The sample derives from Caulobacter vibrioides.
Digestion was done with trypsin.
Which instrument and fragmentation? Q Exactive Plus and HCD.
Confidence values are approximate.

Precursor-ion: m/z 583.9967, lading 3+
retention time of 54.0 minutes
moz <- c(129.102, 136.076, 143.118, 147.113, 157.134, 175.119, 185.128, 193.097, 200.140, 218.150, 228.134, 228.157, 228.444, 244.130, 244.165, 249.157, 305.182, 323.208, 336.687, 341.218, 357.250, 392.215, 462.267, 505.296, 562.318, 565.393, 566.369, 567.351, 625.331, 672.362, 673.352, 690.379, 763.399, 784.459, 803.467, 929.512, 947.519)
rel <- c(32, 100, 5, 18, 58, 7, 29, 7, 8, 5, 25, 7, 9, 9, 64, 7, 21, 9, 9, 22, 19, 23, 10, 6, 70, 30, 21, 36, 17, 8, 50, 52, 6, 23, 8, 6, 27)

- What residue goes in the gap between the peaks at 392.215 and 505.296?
  Delta = 113.081; match: leucine or isoleucine (L/I) (residue mass 113.084).

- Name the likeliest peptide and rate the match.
  ALLDKATAYIQGLSSAK (prob. 99%)

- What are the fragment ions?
  y1-H2O 129.102 | immonium Y 136.076 | y1 147.113 | a2 157.134 | b2 185.128 | y2-H2O 200.140 | y2 218.150 | int(DK) 244.130 | y3 305.182 | y7-H2O++ 336.687 | y4 392.215 | y5 505.296 | y6 562.318 | y7-H2O 672.362 | y7-NH3 673.352 | y7 690.379 | b8 784.459 | y8 803.467 | b9-H2O 929.512 | b9 947.519

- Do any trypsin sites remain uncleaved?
  Yes, 1; the enzyme did not cut after K5.

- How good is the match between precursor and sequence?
  Since the calculated m/z is 583.9964, the error works out to +0.6 ppm.

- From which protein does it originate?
  Outer-membrane lipoproteins carrier protein (CCNA_03820, A0A0H3CEG1), residues 44 to 60.